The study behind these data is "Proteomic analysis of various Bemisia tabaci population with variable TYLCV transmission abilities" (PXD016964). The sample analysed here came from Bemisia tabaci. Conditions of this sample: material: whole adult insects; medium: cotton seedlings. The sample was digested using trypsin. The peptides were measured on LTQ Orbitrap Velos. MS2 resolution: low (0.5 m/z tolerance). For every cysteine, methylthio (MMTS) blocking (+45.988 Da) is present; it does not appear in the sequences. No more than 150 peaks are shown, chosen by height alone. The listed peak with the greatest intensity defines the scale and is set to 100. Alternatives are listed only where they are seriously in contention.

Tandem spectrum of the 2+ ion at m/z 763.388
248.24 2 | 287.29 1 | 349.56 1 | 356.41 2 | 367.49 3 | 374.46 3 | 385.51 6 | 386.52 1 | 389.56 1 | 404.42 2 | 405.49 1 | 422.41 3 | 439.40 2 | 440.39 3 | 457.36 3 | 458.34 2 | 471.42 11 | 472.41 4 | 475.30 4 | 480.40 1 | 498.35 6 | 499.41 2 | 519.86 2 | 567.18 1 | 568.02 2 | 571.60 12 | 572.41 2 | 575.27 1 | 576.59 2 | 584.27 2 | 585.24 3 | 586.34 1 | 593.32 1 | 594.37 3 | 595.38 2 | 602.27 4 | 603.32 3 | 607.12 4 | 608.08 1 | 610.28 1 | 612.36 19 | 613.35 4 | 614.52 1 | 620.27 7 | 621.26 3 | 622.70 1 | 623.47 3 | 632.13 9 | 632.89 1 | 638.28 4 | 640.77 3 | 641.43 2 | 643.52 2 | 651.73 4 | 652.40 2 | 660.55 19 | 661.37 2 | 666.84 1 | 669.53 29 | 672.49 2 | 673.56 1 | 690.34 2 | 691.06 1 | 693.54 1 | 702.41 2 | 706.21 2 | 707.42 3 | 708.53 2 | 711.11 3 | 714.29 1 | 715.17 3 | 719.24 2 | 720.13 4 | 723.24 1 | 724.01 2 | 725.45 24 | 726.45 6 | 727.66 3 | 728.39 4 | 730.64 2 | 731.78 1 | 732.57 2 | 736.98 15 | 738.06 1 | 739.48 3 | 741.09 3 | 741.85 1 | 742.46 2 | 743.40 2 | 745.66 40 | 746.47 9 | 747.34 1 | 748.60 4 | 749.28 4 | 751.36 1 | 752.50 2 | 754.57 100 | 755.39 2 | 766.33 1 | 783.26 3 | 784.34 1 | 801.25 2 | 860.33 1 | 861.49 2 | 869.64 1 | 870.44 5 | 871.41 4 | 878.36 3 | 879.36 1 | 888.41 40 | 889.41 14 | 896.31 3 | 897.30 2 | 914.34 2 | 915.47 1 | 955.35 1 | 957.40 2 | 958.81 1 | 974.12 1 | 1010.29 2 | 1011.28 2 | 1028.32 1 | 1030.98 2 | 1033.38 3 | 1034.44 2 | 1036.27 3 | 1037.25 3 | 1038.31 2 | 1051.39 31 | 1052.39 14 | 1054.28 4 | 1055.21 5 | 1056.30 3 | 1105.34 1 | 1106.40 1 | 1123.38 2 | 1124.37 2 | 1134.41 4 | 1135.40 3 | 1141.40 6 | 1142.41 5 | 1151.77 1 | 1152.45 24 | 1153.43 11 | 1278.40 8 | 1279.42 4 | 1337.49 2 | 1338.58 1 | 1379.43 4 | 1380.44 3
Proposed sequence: STGQTYYLNLHTK
Confidence in the match: very high
Matched intensity: 54%
Protein: Peptidyl-prolyl cis-trans isomerase (BEMITA_LOCUS6716, A0A9P0AAP6)
Observed mass: 1524.761 Da
Stretches of unproven order: S1-T2, G3-Q4, T12-K13
Fragment matches:
248.24: y2
498.35: y4
612.36: y5
725.45: y6
888.41: y7
1051.39: y8
1152.45: y9
669.53: y11^2
475.30: b5
638.28: b6
801.25: b7
1141.40: b10
1278.40: b11
707.42: y6-H2O
870.44: y7-H2O
1033.38: y8-H2O
660.55: y11-H2O^2
620.27: b6-H2O
783.26: b7-H2O
896.31: b8-H2O
1124.37: b10-NH3
754.57: parent-H2O^2
499.41: y4 13C
613.35: y5 13C
726.45: y6 13C
784.34: b7-H2O 13C
889.41: y7 13C
1052.39: y8 13C
1142.41: b10 13C
1153.43: y9 13C
1279.42: b11 13C